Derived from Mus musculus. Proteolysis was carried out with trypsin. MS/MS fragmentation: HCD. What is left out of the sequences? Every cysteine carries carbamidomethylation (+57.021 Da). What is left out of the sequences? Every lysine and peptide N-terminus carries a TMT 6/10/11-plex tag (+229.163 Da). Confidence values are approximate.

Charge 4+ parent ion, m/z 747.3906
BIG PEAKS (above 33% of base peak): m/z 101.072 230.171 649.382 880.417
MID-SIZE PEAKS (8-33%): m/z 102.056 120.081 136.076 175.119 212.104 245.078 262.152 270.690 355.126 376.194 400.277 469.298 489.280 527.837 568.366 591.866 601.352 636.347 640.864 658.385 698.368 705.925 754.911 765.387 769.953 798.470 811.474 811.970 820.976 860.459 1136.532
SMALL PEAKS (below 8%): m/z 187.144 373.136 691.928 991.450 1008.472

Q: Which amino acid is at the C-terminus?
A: Arginine (R)

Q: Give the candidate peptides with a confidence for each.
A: GLS[Phospho]VEKQDLQTLQQDEFLNSR, probability 99%

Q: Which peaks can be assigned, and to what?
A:
ion	m/z
y1	175.119
y2	262.152
y3	376.194
y4	489.280
y5	636.347
y6	765.387
y7	880.417
y8	1008.472
y9	1136.532
b2	400.277
b7^2	640.864
b8^2	698.368
b9^2	754.911
y8-NH3	991.450
b3-H3PO4	469.298
b4-H3PO4	568.366
b6-H3PO4^2	527.837
b7-H3PO4^2	591.866
b8-H3PO4^2	649.382
b9-H3PO4^2	705.925
b10-H3PO4^2	769.953
b11-H2O^2	860.459
int. DE	245.078
int. QDE-H2O	355.126
int. QDE	373.136
int. KQD	601.352
imm Q	101.072
imm E	102.056
imm F	120.081
intact tag	230.171

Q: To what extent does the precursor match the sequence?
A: By calculation the m/z is 747.3876, which means an error of +4.0 ppm.